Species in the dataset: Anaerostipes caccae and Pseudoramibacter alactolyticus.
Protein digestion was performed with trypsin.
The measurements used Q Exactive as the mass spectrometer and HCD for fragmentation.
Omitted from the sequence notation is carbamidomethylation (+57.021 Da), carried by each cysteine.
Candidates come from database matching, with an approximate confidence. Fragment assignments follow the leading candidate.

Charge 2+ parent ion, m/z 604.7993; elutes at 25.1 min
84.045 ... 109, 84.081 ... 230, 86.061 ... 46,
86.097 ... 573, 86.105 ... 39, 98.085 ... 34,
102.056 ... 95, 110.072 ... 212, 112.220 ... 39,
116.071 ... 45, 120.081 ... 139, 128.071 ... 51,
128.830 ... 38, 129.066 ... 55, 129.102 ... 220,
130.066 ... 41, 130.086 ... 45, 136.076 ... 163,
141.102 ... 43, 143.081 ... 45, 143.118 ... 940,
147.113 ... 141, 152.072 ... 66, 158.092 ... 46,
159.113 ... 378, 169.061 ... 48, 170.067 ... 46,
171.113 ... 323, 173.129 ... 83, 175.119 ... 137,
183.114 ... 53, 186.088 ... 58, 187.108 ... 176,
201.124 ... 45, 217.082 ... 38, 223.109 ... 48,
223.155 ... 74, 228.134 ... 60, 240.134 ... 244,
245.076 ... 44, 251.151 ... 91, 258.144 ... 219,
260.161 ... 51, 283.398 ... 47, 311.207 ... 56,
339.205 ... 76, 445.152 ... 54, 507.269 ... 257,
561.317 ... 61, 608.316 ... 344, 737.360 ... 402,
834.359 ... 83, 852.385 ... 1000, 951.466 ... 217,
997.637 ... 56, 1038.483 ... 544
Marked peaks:
ion	m/z
y7	852.385
a2	143.118
L/I immonium	86.097
y9	1038.483
y6	737.360
internal SV-CO	159.113
y5	608.316
b2	171.113
y4	507.269
b3-H2O	240.134
b3	258.144
y8	951.466
internal SV	187.108
F immonium	120.081
y1	175.119
E-H2O immonium	84.045
E immonium	102.056
internal IS-CO	173.129
b4-H2O	339.205
internal IS-H2O	183.114
y1-NH3	158.092
internal IS	201.124
internal DE	245.076
internal DE-CO	217.082
First choice: GISVDETGFQR, almost certain, 99%
Modifications: none
Calculated mass: 1207.5833 Da
Error: +0.6 ppm
Explained intensity: 73%
Source protein: Alanine--tRNA ligase (alaS, B0MDQ1)
Position in protein: 401-411
Neutral mass: 1207.584 Da